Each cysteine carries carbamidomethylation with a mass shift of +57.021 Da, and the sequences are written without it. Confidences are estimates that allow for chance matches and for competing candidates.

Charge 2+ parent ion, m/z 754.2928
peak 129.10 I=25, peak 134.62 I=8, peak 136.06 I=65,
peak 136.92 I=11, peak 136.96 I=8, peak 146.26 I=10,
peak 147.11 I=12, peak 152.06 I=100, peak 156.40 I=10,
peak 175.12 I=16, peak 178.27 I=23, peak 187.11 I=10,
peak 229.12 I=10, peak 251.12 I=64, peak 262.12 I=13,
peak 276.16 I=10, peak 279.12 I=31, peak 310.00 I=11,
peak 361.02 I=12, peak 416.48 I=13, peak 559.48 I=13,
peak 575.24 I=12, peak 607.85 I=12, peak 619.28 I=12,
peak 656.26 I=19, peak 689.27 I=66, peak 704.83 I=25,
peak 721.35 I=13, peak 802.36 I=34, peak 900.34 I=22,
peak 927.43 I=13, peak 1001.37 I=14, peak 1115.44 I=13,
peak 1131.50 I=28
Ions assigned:
y1+ 147.11
y2+ 276.16
y7+ 900.34
y8+ 1001.37
y9+ 1115.44
b2+ 279.12
b6+ 721.35
y1-H2O+ 129.10
y6-H3PO4+ 689.27
y7-H3PO4+ 802.36
y10-H3PO4+ 1131.50
a2+ 251.12
int ID 229.12
int FN 262.12
Call: MFNNTIDS[+79.9663]NDEK
Confidence: 99%
Modified residues: phosphorylation on S8 | Molecular formula: C58H91N16O27PS | Theoretical neutral mass: 1506.5698 Da | Precursor error: +0.8 ppm | Bonds covered: 7 of 11 | Order taken from the database: M1-F2, D7-D10

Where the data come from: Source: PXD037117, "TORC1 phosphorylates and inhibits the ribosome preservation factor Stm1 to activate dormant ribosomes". Species listed for the study: Saccharomyces cerevisiae and Homo sapiens. The sample: extract: phosphopeptides (Fe(III)-IMAC enrichment). Instrument | Orbitrap Fusion Lumos.